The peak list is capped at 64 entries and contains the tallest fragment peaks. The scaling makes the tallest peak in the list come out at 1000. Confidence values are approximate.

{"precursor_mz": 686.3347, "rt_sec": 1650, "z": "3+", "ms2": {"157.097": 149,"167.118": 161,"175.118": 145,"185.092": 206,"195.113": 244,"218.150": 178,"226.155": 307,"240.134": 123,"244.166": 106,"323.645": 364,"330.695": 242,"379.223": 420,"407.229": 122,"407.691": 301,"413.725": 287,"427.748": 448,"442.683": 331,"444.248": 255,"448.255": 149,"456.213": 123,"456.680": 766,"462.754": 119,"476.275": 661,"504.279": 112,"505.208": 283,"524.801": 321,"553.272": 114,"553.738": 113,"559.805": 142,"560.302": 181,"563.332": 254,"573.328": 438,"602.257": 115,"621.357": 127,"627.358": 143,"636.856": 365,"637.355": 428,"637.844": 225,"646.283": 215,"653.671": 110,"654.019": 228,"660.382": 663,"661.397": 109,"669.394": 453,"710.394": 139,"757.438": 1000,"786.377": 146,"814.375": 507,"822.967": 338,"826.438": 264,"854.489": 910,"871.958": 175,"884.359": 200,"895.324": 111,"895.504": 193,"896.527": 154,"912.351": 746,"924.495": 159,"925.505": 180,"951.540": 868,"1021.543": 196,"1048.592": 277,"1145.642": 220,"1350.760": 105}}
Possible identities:
- RRS[Phospho]PS[Phospho]PAPPPPPPPPPPR (0.99)
Modifications: phosphorylation on S3 and phosphorylation on S5; Calculated monoisotopic mass: 2055.9809 Da; Bonds covered: 8 of 17; Stretches of unproven order: R1-A7
Peak identities:
175.12 y1 +R
563.33 y5
660.38 y6 +P
330.70 y6^2
757.44 y7 +P
379.22 y7^2
854.49 y8 +P
427.75 y8^2
951.54 y9 +P
476.28 y9^2
1048.59 y10 +P
524.80 y10^2
1145.64 y11 +P
573.33 y11^2
912.35 b7
456.68 b7^2
505.21 b8^2 +P
553.74 b9^2 +P
602.26 b10^2 +P
646.28 b5-H3PO4
323.65 b5-H3PO4^2
814.38 b7-H3PO4
895.32 b7-NH3
407.69 b7-H3PO4^2
456.21 b8-H3PO4^2
553.27 b10-H3PO4^2
884.36 a7
653.67 prec-H3PO4^3
167.12 internal PP-CO
195.11 internal PP

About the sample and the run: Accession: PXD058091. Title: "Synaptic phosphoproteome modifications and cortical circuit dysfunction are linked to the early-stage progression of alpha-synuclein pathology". Organism of origin: Mus musculus. Conditions of this sample: strain: C57; material: sensorimotor cortex homogenate; treatment: monomeric alpha-synuclein (control); time: 3 months post-injection; extract: phosphopeptide enrichment (PolyMAC). Enzymatic digestion was performed using trypsin. Measured on Orbitrap Fusion Lumos (HCD).